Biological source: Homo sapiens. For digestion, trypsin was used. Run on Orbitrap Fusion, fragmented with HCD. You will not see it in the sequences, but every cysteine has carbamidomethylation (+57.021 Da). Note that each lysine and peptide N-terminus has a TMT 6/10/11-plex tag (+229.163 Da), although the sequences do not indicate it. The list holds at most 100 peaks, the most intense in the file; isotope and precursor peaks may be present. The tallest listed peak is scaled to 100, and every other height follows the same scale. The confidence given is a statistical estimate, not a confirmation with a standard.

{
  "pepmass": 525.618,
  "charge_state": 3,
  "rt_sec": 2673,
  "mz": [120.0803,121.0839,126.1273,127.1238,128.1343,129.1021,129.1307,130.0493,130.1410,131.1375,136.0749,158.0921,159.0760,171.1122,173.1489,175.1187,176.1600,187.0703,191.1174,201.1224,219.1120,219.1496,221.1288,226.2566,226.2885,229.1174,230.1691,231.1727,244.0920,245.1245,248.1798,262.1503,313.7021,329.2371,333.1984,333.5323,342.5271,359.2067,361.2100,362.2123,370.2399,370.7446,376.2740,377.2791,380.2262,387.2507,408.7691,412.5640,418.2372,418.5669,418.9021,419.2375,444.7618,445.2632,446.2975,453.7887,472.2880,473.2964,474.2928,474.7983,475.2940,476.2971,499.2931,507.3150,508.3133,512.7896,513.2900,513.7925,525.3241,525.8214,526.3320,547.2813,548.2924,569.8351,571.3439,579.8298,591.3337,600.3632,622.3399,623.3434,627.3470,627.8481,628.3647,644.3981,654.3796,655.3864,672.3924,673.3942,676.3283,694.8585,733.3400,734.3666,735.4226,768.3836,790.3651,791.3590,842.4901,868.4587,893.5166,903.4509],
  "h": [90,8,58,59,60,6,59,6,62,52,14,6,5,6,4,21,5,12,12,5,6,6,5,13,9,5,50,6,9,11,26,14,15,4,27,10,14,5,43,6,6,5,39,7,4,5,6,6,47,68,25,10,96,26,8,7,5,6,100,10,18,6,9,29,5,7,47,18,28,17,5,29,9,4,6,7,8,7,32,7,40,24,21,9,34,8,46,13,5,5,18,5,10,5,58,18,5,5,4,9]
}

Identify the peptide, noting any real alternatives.
MLPTLGGEEGVSR (secure, 99%)

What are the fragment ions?
175.1187 y1, 262.1503 y2, 418.2372 y4, 547.2813 y5, 676.3283 y6, 733.3400 y7, 790.3651 y8, 903.4509 y9, 361.2100 b1, 474.2928 b2, 571.3439 b3, 672.3924 b4, 842.4901 b6, 158.0921 y1-17, 245.1245 y2-17, 654.3796 b4-18, 446.2975 a2, 644.3981 a4, 244.0920 internal GGE, 230.1691 whole tag, 126.1273 reporter, 127.1238 reporter, 128.1343 reporter, 129.1307 reporter, 130.1410 reporter, 131.1375 reporter, 231.1727 whole tag 13C, 362.2123 b1 13C, 419.2375 y4 13C, 475.2940 b2 13C, 476.2971 b2 13C2, 655.3864 b4-18 13C, 673.3942 b4 13C

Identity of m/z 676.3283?
You are looking at y6 at m/z 676.3283, which corresponds to the last 6 residues (EEGVSR), charge 1+.

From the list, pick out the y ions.
y1, y2, y4, y5, y6, y7, y8 and y9.